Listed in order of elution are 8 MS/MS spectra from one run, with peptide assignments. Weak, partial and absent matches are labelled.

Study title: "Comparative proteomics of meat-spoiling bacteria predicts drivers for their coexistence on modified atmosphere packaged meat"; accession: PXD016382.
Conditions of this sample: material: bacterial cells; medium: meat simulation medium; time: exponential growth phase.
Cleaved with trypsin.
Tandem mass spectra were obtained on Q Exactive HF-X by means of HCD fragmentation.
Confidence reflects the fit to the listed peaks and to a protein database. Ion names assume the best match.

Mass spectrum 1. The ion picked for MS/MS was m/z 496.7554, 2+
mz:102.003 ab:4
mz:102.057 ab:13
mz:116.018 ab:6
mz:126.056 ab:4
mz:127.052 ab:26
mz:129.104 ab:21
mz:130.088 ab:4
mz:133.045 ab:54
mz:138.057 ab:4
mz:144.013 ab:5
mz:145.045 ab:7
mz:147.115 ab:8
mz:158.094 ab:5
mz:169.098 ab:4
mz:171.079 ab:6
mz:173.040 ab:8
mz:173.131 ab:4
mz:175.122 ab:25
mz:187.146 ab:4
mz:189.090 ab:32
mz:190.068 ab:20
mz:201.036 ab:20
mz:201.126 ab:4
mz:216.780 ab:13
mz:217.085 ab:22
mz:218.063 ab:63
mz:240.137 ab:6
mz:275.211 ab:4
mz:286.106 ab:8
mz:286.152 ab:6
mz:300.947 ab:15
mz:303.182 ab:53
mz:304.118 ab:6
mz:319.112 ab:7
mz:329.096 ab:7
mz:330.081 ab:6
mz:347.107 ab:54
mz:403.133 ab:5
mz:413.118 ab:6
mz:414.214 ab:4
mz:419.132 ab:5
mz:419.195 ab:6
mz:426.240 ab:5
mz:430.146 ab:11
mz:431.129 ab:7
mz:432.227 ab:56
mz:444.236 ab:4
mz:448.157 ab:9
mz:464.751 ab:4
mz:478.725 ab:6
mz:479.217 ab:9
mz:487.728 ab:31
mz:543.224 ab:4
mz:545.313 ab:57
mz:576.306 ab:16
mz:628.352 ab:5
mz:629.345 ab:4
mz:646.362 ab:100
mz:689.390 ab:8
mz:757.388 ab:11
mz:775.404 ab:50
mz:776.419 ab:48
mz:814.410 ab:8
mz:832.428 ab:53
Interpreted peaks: 147.115 [y1 +K], 275.211 [y2 +K], 576.306 [y5 +GDE], 689.390 [y6 +L], 776.419 [y7 +S], 217.085 [b2 +SE], 304.118 [b3 +S], 129.104 [y1-H2O], 130.088 [y1-NH3], 444.236 [y8-H2O(2+)], 286.106 [b3-H2O], 189.090 [a2], 102.057 [immonium E]
Putative IDs: {"SESLGDEKK": "75%"}

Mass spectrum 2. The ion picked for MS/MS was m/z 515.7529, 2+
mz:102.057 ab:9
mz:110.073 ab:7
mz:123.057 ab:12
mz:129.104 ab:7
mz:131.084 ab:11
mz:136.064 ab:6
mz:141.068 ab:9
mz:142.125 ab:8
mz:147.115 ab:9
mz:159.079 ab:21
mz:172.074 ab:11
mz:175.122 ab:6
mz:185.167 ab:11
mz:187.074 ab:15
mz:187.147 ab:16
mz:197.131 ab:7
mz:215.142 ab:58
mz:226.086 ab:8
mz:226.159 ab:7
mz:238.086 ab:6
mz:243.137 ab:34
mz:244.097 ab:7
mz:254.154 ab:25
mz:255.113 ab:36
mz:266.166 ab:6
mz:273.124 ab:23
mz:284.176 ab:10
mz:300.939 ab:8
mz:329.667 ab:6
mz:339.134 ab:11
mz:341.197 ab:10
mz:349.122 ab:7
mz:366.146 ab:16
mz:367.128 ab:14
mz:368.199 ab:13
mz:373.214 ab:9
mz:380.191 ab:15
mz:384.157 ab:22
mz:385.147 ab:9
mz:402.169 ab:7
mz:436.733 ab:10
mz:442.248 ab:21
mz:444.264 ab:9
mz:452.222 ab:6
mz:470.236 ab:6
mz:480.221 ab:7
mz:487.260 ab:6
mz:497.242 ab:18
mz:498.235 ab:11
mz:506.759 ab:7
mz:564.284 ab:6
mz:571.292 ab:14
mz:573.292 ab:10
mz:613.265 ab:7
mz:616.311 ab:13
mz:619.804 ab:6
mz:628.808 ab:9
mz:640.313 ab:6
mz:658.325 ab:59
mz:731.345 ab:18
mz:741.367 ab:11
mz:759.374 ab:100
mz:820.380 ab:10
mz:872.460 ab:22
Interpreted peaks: 175.122 [y1 +R], 444.264 [y4 +TAP], 616.311 [y6 +GN[+0.9840]], 731.345 [y7 +D], 187.074 [b2 +GE], 159.079 [a2], 102.057 [immonium E]
Putative IDs: {"GEIDGN[+0.9840]TAPR": "80%"}

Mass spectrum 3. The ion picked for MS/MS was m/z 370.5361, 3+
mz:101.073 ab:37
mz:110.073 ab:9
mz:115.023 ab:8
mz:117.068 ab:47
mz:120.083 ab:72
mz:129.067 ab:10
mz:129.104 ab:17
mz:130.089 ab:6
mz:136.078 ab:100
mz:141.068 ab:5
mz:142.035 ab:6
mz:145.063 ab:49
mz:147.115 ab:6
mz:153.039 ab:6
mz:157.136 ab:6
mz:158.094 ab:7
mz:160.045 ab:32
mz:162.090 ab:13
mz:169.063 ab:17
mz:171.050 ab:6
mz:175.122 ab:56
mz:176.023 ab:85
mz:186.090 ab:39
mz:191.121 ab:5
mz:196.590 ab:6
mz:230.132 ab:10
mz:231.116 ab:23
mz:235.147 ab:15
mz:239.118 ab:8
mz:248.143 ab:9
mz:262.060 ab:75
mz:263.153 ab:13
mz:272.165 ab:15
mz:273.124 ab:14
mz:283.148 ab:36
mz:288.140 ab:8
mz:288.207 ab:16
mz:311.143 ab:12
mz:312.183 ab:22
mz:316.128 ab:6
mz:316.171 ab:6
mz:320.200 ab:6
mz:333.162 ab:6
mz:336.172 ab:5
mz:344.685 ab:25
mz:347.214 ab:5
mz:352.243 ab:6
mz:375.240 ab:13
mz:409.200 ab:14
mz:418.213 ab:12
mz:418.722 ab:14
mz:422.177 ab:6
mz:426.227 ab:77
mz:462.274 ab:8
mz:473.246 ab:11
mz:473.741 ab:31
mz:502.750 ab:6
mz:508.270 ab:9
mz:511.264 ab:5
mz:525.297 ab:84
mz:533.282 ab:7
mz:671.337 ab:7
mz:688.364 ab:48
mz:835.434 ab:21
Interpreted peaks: 175.122 [y1 +R], 288.207 [y2 +L], 375.240 [y3 +S], 462.274 [y4 +S], 347.214 [b3 +KAF], 533.282 [b5 +AD], 158.094 [y1-NH3], 120.083 [immonium F]
Putative IDs: {"KAFADNSSLR at M+1": "90%"}
Explained intensity: 14%
Bonds covered: 6 of 9

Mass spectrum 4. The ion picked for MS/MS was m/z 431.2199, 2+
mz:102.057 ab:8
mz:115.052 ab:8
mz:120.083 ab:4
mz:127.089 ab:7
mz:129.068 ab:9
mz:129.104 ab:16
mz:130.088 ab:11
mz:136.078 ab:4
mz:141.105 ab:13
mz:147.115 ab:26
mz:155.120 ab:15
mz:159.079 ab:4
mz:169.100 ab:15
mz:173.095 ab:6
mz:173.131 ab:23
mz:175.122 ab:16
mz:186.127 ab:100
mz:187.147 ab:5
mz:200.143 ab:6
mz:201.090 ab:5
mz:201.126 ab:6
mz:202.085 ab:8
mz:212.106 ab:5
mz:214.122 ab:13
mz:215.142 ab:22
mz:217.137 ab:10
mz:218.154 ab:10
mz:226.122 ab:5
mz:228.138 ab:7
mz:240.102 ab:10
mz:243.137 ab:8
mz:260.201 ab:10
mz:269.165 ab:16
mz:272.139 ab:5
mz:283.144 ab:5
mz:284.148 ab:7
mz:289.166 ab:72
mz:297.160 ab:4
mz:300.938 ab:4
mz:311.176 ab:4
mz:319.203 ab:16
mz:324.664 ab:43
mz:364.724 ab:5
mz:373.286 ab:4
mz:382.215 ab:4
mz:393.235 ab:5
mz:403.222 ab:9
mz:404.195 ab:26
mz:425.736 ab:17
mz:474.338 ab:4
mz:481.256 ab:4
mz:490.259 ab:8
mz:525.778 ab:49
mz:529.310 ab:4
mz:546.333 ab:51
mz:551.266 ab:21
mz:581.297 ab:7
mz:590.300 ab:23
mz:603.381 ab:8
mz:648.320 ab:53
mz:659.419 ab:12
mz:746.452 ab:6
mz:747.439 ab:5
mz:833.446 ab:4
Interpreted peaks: 175.122 [y1 +R], 289.166 [y2 +N], 404.195 [y3 +N[+0.9840]], 551.266 [y4 +F], 648.320 [y5 +P], 324.664 [y5(2+)], 214.122 [b2 +NV], 311.176 [b3 +P], 272.139 [y2-NH3], 186.127 [a2], 120.083 [immonium F]
Putative IDs: {"NVPFN[+0.9840]NR": "99%"}
Explained intensity: 39%
Bonds covered: 5 of 6

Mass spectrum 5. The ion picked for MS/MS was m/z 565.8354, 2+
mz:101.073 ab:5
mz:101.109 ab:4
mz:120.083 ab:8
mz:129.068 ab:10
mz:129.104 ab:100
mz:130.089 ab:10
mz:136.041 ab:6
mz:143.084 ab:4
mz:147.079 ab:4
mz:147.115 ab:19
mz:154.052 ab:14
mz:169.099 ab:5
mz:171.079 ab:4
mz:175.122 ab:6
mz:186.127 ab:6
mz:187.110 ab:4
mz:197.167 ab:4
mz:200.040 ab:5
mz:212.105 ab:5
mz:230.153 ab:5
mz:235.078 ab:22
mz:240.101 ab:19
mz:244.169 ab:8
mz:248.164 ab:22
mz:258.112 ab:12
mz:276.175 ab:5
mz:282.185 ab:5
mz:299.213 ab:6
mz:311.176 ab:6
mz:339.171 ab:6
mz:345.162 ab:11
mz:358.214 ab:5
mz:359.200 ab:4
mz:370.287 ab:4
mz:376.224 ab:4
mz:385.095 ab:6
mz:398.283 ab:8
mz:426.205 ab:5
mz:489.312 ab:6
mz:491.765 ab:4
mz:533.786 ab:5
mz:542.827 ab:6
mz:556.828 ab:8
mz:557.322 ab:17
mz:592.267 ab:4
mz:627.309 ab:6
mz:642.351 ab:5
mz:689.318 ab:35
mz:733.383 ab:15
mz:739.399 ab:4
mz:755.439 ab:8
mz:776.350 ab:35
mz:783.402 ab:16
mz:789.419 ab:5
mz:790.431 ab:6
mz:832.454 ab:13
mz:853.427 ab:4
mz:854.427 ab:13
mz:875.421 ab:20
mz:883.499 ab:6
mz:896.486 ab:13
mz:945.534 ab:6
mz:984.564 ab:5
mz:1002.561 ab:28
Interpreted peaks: 147.115 [y1 +K], 248.164 [y2 +T], 376.224 [y3 +Q], 489.312 [y4 +I], 733.383 [y6 +S[+27.9949]E], 832.454 [y7 +V], 945.534 [y8 +L], 1002.561 [y9 +G], 186.127 [b2 +KG], 299.213 [b3 +L], 398.283 [b4 +V], 642.351 [b6 +S[+27.9949]E], 755.439 [b7 +I], 883.499 [b8 +Q], 129.104 [y1-H2O], 130.089 [y1-NH3], 230.153 [y2-H2O], 358.214 [y3-H2O], 359.200 [y3-NH3], 169.099 [b2-NH3], 282.185 [b3-NH3], 101.109 [a1], 370.287 [a4], 556.828 [prec-H2O(2+)], 557.322 [prec-NH3(2+)], 101.073 [immonium Q]
Putative IDs: {"KGLVS[+27.9949]EIQTK": "90%"}
Explained intensity: 48%
Bonds covered: 8 of 9

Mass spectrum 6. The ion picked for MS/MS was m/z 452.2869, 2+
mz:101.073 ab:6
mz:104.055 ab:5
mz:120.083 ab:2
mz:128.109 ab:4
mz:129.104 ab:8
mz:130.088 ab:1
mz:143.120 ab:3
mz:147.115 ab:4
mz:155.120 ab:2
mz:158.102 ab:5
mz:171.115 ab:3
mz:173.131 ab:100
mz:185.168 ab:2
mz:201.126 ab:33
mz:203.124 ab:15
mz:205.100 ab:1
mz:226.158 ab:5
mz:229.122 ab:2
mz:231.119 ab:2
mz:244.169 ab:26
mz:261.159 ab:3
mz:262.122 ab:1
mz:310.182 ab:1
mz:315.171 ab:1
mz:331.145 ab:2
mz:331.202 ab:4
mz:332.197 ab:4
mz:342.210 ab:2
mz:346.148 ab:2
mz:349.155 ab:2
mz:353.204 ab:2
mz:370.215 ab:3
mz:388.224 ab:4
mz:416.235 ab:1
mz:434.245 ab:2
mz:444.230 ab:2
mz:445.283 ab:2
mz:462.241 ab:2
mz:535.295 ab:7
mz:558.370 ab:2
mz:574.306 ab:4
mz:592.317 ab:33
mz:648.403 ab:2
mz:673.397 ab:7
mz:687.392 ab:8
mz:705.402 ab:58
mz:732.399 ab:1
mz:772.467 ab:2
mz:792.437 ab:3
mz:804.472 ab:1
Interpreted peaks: 147.115 [y1 +K], 648.403 [y6], 130.088 [y1-NH3]
Putative IDs: {"AAITTVLSK": "30%"}

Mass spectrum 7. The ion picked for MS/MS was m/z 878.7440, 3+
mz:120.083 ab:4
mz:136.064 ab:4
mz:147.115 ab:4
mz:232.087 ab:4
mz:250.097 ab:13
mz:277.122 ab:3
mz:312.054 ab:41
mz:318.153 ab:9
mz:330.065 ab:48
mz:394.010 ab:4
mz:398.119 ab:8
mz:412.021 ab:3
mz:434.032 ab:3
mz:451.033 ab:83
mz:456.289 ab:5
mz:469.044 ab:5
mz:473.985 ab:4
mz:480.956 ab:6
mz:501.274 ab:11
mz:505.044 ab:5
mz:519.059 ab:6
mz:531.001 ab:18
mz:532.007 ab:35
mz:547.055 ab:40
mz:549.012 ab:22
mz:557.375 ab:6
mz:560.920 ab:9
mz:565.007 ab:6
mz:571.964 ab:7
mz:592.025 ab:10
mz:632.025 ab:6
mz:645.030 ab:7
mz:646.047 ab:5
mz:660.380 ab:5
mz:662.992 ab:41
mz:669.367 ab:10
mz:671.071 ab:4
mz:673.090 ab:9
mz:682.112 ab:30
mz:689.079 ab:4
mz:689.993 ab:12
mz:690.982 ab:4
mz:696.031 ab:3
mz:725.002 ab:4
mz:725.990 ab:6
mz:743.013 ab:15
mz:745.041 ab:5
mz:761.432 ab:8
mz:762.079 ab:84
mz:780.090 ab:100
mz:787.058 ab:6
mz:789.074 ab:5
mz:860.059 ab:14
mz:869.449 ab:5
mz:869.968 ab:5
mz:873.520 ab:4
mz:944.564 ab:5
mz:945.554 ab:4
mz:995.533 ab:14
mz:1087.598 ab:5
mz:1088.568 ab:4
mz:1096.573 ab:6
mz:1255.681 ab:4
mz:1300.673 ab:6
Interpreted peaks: nothing assigned
Putative IDs: no confident match

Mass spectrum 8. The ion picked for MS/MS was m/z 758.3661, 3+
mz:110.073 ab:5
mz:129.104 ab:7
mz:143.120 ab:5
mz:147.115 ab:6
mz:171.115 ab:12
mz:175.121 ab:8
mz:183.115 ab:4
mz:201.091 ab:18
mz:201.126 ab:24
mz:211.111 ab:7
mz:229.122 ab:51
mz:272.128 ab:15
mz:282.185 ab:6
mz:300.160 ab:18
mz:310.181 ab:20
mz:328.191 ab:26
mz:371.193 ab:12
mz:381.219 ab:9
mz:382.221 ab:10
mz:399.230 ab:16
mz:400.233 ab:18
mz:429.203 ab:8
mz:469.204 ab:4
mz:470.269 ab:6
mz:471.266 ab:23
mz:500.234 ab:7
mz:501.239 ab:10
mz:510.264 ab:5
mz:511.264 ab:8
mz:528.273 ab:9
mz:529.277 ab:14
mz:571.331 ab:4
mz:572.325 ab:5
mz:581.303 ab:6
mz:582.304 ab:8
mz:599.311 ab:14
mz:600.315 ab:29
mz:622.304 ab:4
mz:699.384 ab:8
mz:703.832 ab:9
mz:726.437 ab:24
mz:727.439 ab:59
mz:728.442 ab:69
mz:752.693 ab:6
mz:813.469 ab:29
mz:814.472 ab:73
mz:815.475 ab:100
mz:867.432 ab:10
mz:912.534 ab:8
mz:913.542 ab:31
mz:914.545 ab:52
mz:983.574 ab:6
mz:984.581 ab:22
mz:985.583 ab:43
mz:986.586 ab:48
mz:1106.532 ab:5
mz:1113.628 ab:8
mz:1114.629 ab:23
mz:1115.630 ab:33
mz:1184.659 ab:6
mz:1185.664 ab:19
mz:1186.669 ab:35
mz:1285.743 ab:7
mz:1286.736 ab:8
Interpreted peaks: 147.115 [y1 +K], 1106.532 [y9], 622.304 [y10(2+) +H], 703.832 [y11(2+) +Y], 867.432 [b9], 129.104 [y1-H2O], 752.693 [prec-NH3(3+)], 110.073 [immonium H]
Putative IDs: {"KN[-17.0265]GADAVIDYHDNMTEQLQK": "30%"}